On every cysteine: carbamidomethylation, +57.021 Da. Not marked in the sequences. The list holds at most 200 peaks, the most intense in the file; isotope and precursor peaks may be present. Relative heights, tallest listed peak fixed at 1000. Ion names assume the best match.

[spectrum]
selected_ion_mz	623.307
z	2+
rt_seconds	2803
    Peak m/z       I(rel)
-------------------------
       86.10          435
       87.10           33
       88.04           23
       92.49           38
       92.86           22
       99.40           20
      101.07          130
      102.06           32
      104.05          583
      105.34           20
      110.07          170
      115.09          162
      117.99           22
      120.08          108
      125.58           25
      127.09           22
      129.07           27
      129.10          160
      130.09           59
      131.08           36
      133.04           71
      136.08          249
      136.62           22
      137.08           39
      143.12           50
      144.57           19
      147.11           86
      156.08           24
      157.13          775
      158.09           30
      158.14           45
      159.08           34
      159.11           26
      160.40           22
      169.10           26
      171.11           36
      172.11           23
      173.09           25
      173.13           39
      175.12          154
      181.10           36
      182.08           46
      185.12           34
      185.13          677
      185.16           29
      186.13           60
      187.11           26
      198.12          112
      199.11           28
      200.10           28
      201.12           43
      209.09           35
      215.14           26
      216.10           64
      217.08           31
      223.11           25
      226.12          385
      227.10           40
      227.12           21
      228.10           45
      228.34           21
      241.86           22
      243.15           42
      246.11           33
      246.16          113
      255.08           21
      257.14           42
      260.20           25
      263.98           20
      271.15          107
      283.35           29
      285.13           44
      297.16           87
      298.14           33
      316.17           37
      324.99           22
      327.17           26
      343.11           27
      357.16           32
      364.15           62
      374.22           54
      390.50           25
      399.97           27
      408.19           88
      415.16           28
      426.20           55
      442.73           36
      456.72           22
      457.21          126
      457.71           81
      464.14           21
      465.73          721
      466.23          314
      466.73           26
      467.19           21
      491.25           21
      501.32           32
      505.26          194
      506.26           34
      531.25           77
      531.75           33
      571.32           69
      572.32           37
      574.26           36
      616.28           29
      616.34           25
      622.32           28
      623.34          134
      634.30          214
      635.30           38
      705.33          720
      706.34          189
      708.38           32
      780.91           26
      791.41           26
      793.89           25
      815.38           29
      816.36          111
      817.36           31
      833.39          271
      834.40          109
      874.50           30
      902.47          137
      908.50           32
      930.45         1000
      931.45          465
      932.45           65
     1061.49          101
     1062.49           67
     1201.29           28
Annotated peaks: imm. L/I 86.10 | imm. L/I M+1 87.10 | imm. Q 101.07 | imm. E 102.06 | imm. M 104.05 | a2 157.13 | y1-NH3 158.09 | a2 M+1 158.14 | int QA-CO 172.11 | y1 175.12 | b2 185.13 | b2 M+1 186.13 | int PQ-CO 198.12 | int QA 200.10 | int PQ 226.12 | int PQ M+1 227.12 | y2 246.16 | int PQA 297.16 | b3 316.17 | int MPQ 357.16 | y3 374.22 | y7-H2O²⁺ 408.19 | int PQAE 426.20 | y8-H2O²⁺ 456.72 | y8-NH3²⁺ 457.21 | y8-NH3²⁺ M+1 457.71 | y8²⁺ 465.73 | y8²⁺ M+1 466.23 | y8²⁺ M+2 466.73 | y4 505.26 | y4 M+1 506.26 | y9²⁺ 531.25 | y9²⁺ M+1 531.75 | y5-H2O 616.28 | y5 634.30 | y5 M+1 635.30 | y6 705.33 | y6 M+1 706.34 | y7-H2O 815.38 | y7-NH3 816.36 | y7-NH3 M+1 817.36 | y7 833.39 | y7 M+1 834.40 | y8 930.45 | y8 M+1 931.45 | y8 M+2 932.45 | y9 1061.49 | y9 M+1 1062.49
Likeliest peptide: AIMPQAEMQAR
Confidence: 0.99
Lower-ranked matches: none found
Elemental formula: C51H88N16O16S2
Protein match: Flavin-containing monooxygenase (LOC127350568, A0A8C4DID8)
Peptide ends: one end was not made by the enzyme
Stretches of unproven order: A1-I2

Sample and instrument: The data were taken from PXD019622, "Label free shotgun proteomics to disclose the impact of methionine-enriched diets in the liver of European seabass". Sample organism: Dicentrarchus labrax. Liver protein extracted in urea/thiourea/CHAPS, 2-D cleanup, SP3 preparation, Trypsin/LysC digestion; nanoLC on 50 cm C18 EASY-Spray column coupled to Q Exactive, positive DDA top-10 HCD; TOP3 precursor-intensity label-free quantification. Experimental condition: material: liver; time: 85 days of feeding. Digest: trypsin. Instrument: Q Exactive.